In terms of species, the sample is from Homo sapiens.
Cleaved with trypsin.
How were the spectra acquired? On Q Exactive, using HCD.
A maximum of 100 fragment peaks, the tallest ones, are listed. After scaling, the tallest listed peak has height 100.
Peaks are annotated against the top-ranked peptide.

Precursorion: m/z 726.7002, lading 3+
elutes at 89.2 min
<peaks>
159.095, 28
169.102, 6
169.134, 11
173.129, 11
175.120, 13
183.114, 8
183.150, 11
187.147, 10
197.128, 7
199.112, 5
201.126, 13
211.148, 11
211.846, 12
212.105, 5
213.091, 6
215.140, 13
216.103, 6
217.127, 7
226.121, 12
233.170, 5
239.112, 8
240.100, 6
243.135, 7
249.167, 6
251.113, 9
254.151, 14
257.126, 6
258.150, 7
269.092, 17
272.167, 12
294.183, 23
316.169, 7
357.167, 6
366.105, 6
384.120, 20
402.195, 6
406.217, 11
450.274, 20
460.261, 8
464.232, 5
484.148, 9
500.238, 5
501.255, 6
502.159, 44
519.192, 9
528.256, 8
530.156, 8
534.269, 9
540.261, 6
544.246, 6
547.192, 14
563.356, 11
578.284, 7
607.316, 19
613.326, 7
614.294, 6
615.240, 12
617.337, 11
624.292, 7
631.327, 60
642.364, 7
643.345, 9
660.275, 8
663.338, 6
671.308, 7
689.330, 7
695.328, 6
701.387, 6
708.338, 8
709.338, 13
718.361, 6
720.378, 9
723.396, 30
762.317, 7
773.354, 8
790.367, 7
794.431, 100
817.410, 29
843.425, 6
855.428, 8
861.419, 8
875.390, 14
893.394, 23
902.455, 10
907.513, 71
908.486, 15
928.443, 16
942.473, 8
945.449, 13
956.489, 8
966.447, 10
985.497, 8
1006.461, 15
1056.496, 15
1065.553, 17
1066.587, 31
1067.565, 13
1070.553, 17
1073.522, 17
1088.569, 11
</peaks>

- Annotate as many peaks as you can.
  y_3 +MQK = 406.217 | y_4 +Q = 534.269 | y_5 +P = 631.327 | y_5++ = 316.169 | y_6 +W = 817.410 | y_7 +Q = 945.449 | y_8 +Q = 1073.522 | y_10++ +LV = 643.345 | b_2 +IT = 215.140 | b_5 +FTD = 578.284 | b_8 +EGE = 893.394 | b_9 +L = 1006.461 | y_2-NH3 = 258.150 | y_5-NH3 = 614.294 | y_7-NH3 = 928.443 | y_8-NH3 = 1056.496 | b_2-H2O = 197.128 | b_6-H2O = 689.330 | b_8-H2O = 875.390 | a_2 = 187.147 | int(QQWP) = 540.261 | W immonium = 159.095

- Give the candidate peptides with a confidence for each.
  ITFTDEGELVQQWPQMQK
ID confidence: near certain